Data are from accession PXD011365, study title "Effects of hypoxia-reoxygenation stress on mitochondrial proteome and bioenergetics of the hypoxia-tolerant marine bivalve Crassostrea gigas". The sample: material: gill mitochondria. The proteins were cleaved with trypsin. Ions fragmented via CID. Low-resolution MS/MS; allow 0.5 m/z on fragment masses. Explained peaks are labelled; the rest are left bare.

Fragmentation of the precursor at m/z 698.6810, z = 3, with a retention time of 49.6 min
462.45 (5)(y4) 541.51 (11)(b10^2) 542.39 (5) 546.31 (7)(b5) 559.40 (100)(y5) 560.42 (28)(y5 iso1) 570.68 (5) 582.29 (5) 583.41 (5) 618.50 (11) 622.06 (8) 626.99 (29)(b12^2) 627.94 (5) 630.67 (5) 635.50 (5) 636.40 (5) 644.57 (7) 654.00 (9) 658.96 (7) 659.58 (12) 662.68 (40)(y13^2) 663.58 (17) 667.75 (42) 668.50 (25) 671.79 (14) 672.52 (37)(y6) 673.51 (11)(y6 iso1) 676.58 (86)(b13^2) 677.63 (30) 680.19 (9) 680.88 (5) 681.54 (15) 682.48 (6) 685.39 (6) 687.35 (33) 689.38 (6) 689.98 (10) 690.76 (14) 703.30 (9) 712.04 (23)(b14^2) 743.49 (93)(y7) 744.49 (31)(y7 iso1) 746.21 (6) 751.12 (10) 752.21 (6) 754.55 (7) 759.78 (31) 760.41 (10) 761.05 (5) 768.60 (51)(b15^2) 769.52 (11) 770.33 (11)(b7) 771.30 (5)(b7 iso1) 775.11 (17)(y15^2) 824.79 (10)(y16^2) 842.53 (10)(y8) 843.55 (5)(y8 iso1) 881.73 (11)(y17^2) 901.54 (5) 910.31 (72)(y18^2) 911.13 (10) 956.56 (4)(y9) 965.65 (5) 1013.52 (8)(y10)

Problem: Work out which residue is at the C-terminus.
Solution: That is arginine (R).

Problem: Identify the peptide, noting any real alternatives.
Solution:
* M(+15.99)QGNVSHPDVGNVALPGVMR, 0.99

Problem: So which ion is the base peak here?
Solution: It is y5 at m/z 559.40: the last 5 residues (PGVMR), charge 1+.

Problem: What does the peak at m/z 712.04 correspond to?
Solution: The peak at m/z 712.04 is b14^2: the first 14 residues (MQGNVSHPDVGNVA), charge 2+.